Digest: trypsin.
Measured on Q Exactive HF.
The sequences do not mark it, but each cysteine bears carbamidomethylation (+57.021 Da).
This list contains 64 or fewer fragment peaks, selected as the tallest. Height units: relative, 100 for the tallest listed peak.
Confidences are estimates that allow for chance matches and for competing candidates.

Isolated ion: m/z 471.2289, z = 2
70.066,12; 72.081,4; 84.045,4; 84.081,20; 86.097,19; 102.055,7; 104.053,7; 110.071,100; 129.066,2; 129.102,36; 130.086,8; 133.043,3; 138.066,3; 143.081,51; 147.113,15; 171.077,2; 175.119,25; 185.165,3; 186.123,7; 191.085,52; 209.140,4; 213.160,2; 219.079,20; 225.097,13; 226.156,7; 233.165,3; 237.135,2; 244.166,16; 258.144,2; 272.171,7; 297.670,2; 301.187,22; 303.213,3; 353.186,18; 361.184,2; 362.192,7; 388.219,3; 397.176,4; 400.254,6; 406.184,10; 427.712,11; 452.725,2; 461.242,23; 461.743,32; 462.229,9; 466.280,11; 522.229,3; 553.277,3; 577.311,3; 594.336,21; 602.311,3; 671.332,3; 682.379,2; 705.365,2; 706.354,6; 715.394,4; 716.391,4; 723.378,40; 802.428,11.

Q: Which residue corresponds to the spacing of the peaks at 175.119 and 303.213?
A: The observed gap, 128.094, agrees with the residue mass of lysine (K), 128.095.

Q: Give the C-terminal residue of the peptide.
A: Arginine [R].

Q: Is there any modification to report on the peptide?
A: Modifications to report: none.

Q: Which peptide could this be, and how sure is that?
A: SMEQYKR
Posterior probability: 99%

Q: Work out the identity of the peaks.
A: 191.085 [a2], 723.378 [y5], 175.119 [y1], 594.336 [y4], 84.081 [immonium K-17], 219.079 [b2], 353.186 [y5-18^2], 466.280 [y3], 427.712 [y6^2], 462.229 [p-18^2], 104.053 [immonium M], 102.055 [immonium E], 362.192 [y5^2], 706.354 [y5-17], 84.045 [immonium E-18], 303.213 [y2], 577.311 [y4-17], 705.365 [y5-18], 297.670 [y4^2]
Likely co-fragmented peptide: HSESVVGPK/2 at m/z 470.25, with 147.113 [y1], 225.097 [b2], 244.166 [y2], 301.187 [y3], 400.254 [y4], 715.394 [y7], 802.428 [y8]